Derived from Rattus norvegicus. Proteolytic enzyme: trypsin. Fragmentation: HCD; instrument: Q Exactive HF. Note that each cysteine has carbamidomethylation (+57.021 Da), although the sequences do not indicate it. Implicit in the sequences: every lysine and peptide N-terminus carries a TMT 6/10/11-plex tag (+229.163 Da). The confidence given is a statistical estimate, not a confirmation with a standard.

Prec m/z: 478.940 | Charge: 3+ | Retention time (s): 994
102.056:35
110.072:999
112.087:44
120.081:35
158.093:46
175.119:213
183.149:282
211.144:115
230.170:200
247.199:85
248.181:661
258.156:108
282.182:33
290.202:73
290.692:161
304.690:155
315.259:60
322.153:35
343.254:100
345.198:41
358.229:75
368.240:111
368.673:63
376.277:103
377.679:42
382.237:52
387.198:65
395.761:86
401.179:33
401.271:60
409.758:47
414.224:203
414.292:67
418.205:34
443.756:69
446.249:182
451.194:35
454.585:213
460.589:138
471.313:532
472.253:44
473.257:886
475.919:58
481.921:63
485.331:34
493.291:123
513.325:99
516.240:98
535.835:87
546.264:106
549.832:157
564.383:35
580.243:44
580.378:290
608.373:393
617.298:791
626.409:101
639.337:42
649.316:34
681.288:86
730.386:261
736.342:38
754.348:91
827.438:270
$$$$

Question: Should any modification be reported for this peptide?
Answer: None.

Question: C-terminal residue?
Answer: Arginine, R.

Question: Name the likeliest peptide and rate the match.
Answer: IAGHPLAQNER [high, 99%]

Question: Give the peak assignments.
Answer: 110.072 (imm(H)), 617.298 (y5+), 471.313 (b3+), 608.373 (b4+), 580.378 (a4+), 183.149 (int PL-CO), 827.438 (y7+), 730.386 (y6+), 175.119 (y1+), 414.224 (y7++), 230.170 (whole tag), 304.690 (b4++), 211.144 (int PL), 546.264 (y4+), 343.254 (b1+), 414.292 (b2+), 315.259 (a1+), 409.758 (b6++), 158.093 (y1-NH3+), 112.087 (imm(R-NH3)), 102.056 (imm(E)), 418.205 (y3+), 401.179 (y3-NH3+), 282.182 (int PLA)

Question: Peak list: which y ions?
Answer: y1, y3, y4, y5, y6 and y7.

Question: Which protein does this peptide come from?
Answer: RCG36369, isoform CRA_b (rCG_36369, A6IQ98), residues 175 to 185 (shared; other genes: 1).

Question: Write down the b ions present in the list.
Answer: b1, b2, b3, b4 and b6.